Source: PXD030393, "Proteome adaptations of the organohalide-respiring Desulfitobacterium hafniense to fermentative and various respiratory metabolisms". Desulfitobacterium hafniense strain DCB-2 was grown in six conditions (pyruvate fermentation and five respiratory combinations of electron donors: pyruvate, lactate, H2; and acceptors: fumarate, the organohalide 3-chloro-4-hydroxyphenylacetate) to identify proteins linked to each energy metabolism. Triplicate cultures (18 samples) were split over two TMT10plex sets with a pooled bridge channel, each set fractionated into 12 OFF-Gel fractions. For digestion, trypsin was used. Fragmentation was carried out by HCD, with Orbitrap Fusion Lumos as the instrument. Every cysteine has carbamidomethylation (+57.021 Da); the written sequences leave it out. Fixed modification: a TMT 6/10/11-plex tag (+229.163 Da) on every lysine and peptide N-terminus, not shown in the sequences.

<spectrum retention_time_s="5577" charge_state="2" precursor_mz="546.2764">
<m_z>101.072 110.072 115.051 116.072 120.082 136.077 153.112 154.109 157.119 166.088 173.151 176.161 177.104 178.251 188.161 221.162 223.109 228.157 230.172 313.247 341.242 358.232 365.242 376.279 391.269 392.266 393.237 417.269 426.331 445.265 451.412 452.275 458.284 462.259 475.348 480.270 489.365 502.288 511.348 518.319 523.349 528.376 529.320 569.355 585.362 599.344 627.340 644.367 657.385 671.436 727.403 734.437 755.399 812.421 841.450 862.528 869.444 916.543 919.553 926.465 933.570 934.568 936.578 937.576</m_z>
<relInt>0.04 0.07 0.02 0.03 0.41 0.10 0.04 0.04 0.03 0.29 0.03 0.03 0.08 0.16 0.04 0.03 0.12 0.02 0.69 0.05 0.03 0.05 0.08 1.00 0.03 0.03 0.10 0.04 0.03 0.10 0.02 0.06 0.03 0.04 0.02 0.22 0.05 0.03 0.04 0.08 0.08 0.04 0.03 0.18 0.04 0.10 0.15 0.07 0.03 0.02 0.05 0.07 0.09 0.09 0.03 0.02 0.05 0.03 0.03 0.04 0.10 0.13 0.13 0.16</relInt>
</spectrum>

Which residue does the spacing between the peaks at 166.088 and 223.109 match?
The peaks are 57.021 apart, matching glycine (G) with residue mass 57.021.

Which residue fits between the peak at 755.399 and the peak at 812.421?
The step is 57.022; glycine (G) has residue mass 57.021 and matches it.

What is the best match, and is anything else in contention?
YSFQGGGF [confident, 99%]

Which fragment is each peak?
101.072 -> Imm-Q, 120.082 -> Imm-F, 136.077 -> Imm-Y, 166.088 -> y1, 223.109 -> y2, 230.172 -> cleaved tag, 365.242 -> a1, 393.237 -> b1, 452.275 -> a2, 462.259 -> b2-H2O, 480.270 -> b2, 599.344 -> a3, 627.340 -> b3, 727.403 -> a4, 755.399 -> b4, 812.421 -> b5, 841.450 -> a6, 869.444 -> b6, 926.465 -> b7

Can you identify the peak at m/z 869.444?
m/z 869.444 is assigned as b6, that is, the first 6 residues (YSFQGG), charge 1+.